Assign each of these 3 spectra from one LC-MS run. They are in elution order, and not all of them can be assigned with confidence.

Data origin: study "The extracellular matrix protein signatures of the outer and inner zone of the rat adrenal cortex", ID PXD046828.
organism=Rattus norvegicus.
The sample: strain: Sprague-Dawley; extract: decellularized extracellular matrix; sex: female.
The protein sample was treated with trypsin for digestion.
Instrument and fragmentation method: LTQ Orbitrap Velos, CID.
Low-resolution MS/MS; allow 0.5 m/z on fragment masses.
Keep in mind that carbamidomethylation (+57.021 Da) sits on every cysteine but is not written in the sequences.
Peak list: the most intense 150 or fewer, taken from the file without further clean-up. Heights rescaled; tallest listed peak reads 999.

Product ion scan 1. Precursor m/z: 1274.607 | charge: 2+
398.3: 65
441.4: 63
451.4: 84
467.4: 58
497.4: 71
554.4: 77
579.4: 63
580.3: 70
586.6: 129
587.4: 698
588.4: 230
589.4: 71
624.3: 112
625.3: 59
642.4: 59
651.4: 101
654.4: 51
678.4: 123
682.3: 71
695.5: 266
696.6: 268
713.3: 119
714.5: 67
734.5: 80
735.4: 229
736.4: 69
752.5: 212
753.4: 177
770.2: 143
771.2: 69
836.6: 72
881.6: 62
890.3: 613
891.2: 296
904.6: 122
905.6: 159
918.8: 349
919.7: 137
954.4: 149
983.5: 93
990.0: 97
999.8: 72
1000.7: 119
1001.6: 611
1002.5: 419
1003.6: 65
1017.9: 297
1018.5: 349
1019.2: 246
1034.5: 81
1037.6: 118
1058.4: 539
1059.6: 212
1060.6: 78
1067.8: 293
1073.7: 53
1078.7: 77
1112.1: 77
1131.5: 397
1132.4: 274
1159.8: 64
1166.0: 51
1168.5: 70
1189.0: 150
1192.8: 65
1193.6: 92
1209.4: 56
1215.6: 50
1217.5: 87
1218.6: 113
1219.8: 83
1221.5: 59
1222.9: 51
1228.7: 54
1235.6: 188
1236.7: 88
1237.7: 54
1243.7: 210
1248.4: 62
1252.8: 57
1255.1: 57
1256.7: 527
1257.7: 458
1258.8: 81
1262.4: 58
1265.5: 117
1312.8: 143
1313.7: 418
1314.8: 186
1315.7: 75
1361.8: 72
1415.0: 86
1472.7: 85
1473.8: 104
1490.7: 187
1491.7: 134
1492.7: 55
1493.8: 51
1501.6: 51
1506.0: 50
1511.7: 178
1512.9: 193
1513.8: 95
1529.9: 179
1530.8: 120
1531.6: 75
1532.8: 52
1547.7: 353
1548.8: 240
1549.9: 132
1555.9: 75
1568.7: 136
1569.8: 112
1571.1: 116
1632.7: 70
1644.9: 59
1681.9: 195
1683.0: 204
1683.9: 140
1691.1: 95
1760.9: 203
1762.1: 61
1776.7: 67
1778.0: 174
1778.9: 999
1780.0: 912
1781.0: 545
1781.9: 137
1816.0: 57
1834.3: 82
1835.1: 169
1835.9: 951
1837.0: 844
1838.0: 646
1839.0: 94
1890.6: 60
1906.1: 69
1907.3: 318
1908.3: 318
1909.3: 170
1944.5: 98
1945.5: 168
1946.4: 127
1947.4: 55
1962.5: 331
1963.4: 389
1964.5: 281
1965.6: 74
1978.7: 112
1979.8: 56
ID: GNDGAVGAAGPP[Oxidation]GPTGPTGPP[Oxidation]GFP[Oxidation]GAAGAK
Estimated confidence: favoured
Other possibilities: nothing close
Matched peaks: 398.3 (b5-NH3); 497.4 (b6-NH3); 554.4 (b7-NH3); 587.4 (y7); 588.4 (y7 M+1); 624.3 (b8-H2O); 642.4 (b8); 713.3 (b9); 734.5 (y8); 890.3 (y20++); 904.6 (y10); 918.8 (y21++); 983.5 (y11-H2O); 1001.6 (y11); 1002.5 (y11 M+1); 1037.6 (b13); 1067.8 (y25++); 1131.5 (y27++); 1218.6 (b15-NH3); 1219.8 (b15-NH3 M+1); 1235.6 (b15); 1236.7 (b15 M+1); 1256.7 (y14); 1257.7 (y14 M+1); 1265.5 (precursor-H2O++); 1313.7 (y15); 1314.8 (y15 M+1); 1361.8 (a17); 1472.7 (b18-H2O); 1490.7 (b18); 1491.7 (b18 M+1); 1511.7 (y17); 1512.9 (y17 M+1); 1547.7 (b19); 1548.8 (b19 M+1); 1568.7 (y18); 1569.8 (y18 M+1); 1644.9 (b20); 1681.9 (y19); 1683.0 (y19 M+1); 1760.9 (y20-H2O); 1762.1 (y20-H2O M+1); 1778.9 (y20); 1780.0 (y20 M+1); 1835.9 (y21); 1837.0 (y21 M+1)

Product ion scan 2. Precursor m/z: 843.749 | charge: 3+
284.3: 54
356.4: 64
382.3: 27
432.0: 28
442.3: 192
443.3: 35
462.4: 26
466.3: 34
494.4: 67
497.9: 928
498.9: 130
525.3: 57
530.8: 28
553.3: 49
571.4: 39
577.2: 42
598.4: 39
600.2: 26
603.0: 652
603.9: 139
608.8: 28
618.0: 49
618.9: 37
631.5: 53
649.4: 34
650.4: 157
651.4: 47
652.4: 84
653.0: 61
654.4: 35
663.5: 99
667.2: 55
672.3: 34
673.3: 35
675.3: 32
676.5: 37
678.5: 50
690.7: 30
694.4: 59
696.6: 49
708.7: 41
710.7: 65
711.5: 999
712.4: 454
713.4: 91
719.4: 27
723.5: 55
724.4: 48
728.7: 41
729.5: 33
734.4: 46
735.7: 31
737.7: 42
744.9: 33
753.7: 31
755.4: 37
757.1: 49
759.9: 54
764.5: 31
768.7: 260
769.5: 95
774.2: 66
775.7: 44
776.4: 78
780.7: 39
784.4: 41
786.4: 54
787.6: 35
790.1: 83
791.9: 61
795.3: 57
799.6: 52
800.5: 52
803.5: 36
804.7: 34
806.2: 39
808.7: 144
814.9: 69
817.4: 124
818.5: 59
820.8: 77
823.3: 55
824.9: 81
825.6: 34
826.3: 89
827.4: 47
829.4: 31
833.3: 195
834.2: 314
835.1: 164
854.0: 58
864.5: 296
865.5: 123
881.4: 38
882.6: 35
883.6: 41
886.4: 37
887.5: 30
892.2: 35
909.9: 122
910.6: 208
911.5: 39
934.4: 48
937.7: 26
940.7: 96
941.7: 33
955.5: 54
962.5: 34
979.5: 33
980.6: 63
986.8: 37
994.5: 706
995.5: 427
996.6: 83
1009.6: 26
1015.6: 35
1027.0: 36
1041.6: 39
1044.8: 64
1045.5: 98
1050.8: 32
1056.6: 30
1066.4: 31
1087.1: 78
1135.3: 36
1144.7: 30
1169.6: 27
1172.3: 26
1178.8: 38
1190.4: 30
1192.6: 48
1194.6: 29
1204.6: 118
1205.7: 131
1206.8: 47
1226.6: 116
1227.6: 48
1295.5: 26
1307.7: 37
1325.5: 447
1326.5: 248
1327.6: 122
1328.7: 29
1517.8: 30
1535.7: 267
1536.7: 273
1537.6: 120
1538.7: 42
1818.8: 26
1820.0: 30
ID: GEP[Oxidation]GPPVDVDSCVPIP[Oxidation]GLP[Oxidation]GVP[Oxidation]GPR
Estimated confidence: uncertain
Other possibilities: nothing close
Matched peaks: 442.3 (y4); 443.3 (y4 M+1); 497.9 (y10++); 598.4 (y6); 603.0 (y12++); 650.4 (b7); 651.4 (b7 M+1); 652.4 (y13++); 663.5 (b13++); 711.5 (y7); 712.4 (y7 M+1); 768.7 (b15++); 833.3 (y16++); 864.5 (b9); 865.5 (b9 M+1); 881.4 (y9); 909.9 (b18++); 940.7 (y18++); 979.5 (b10); 994.5 (y10); 995.5 (y10 M+1); 1066.4 (b11); 1204.6 (y12); 1226.6 (b12); 1227.6 (b12 M+1); 1325.5 (b13); 1326.5 (b13 M+1); 1535.7 (b15); 1536.7 (b15 M+1); 1818.8 (b18)

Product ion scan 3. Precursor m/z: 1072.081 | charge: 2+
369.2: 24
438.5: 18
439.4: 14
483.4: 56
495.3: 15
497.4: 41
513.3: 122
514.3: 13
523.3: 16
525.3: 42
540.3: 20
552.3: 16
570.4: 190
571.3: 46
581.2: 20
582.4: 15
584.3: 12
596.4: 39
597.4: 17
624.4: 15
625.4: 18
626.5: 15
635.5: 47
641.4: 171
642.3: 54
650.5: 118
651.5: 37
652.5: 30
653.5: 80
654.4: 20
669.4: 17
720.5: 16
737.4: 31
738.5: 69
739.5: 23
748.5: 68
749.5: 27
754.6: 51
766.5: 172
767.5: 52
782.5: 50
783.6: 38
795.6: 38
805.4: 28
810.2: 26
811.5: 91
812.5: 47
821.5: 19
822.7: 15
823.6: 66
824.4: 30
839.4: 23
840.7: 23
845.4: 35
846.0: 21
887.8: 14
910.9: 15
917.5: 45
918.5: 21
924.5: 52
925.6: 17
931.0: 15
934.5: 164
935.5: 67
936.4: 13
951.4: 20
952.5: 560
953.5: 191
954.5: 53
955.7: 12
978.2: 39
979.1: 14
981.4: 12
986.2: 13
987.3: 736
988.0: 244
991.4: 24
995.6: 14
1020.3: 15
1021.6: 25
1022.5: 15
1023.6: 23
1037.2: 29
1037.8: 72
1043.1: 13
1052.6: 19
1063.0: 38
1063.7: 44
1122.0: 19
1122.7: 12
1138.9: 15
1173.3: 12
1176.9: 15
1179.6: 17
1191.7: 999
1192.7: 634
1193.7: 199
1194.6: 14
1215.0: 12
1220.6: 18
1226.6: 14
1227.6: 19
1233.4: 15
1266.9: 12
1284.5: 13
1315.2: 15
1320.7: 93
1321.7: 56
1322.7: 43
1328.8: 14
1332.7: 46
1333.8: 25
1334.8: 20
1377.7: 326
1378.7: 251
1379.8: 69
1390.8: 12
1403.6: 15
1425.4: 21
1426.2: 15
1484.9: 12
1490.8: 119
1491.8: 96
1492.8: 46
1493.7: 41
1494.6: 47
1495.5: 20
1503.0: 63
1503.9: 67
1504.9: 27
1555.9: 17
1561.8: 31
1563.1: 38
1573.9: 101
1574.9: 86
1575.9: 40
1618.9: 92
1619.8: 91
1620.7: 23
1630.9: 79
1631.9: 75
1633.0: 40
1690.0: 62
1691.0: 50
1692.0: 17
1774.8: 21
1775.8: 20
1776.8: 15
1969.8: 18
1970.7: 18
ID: GLP[Oxidation]GIAGALGEP[Oxidation]GPLGIAGPP[Oxidation]GAR
Estimated confidence: favoured
Other possibilities: nothing close
Matched peaks: 497.4 (a6); 513.3 (y5); 514.3 (y5 M+1); 525.3 (b6); 570.4 (y6); 571.3 (y6 M+1); 596.4 (y13++); 635.5 (b8-H2O); 641.4 (y7); 642.3 (y7 M+1); 653.5 (b8); 654.4 (b8 M+1); 737.4 (y8-NH3); 738.5 (a9); 748.5 (b9-H2O); 766.5 (b9); 767.5 (b9 M+1); 805.4 (b10-H2O); 811.5 (y9); 812.5 (y9 M+1); 823.6 (b10); 824.4 (b10 M+1); 845.4 (y19++); 934.5 (b11-H2O); 952.5 (b11); 953.5 (b11 M+1); 987.3 (y22++); 1021.6 (y11); 1022.5 (y11 M+1); 1191.7 (y13); 1192.7 (y13 M+1); 1320.7 (y14); 1321.7 (y14 M+1); 1332.7 (b15); 1333.8 (b15 M+1); 1377.7 (y15); 1378.7 (y15 M+1); 1490.8 (y16); 1491.8 (y16 M+1); 1561.8 (y17); 1573.9 (b18); 1574.9 (b18 M+1); 1618.9 (y18); 1619.8 (y18 M+1); 1630.9 (b19); 1631.9 (b19 M+1); 1690.0 (y19); 1691.0 (y19 M+1)